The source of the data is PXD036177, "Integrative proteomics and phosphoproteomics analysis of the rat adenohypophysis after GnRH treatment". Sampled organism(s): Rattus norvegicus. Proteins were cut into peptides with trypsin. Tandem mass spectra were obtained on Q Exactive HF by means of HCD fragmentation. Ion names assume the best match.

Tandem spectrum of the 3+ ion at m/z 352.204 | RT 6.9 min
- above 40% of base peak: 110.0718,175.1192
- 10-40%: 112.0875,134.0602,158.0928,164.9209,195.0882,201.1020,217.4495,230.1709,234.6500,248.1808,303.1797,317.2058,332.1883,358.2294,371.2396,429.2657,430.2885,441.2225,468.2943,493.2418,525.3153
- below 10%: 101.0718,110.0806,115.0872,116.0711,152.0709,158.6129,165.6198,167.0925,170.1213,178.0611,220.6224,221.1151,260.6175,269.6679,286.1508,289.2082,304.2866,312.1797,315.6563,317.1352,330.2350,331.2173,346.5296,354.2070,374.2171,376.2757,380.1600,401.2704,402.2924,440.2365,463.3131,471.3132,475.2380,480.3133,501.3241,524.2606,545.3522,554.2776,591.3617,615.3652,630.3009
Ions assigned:
y1+ +R: 175.12
y2+ +Q: 303.18
y3+ +H: 440.24
y3++: 220.62
y4+ +N: 554.28
b1+ +[+229.1629]-S: 317.21
b2+ +L: 430.29
b3+ +A: 501.32
b4+ +N: 615.37
y1-NH3+: 158.09
y2-NH3+: 286.15
a1+: 289.21
a2+: 402.29
prec-NH3+++: 346.53
Imm-Q: 101.07
Imm-H: 110.07
Imm-R-NH3: 112.09
whole tag: 230.17
Hits:
- [+229.1629]-SLANHQR (confidence 99%)
Chemical formula: C41[13C]4H76N15[15N]O13
Theoretical neutral mass: 1053.5882 Da
Explained intensity: 43%
Source protein: Zinc finger protein 646 (Zfp646, A0ABK0M1T0)
Residues: 146-152
Species: Rattus norvegicus
Measured neutral mass: 1053.590 Da
Stretches of unproven order: none